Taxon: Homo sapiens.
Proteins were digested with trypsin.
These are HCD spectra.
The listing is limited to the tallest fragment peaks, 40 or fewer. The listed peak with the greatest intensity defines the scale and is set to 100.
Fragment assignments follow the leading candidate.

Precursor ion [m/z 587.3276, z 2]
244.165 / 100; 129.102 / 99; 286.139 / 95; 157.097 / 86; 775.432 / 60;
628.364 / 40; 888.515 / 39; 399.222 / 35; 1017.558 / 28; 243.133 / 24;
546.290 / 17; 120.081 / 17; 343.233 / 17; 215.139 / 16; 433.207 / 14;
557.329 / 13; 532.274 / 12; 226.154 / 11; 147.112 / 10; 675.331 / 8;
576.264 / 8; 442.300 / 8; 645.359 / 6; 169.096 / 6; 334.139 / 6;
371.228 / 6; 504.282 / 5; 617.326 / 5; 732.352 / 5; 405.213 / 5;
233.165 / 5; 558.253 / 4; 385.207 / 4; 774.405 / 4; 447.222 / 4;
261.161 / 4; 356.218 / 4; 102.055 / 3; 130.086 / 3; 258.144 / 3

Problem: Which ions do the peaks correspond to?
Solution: immonium E = 102.06, immonium F = 120.08, a1 = 129.10, y1-NH3 = 130.09, y1 = 147.11, b1 = 157.10, EL-CO internal = 215.14, y2-H2O = 226.15, LF-CO internal = 233.17, EL internal = 243.13, y2 = 244.17, a2 = 258.14, LF internal = 261.16, b2 = 286.14, FAD internal = 334.14, y3 = 343.23, a3 = 371.23, ADVV internal = 385.21, b3 = 399.22, FADV internal = 433.21, y4 = 442.30, LFAD internal = 447.22, b4 = 546.29, y5 = 557.33, b5 = 617.33, y6 = 628.36, b6 = 732.35, y7 = 775.43, y8 = 888.52, y9 = 1017.56

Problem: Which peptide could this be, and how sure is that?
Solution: [Carbamyl]-IELFADVVPK
Estimated probability: 99%

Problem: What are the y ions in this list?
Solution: y1, y2, y3, y4, y5, y6, y7, y8 and y9.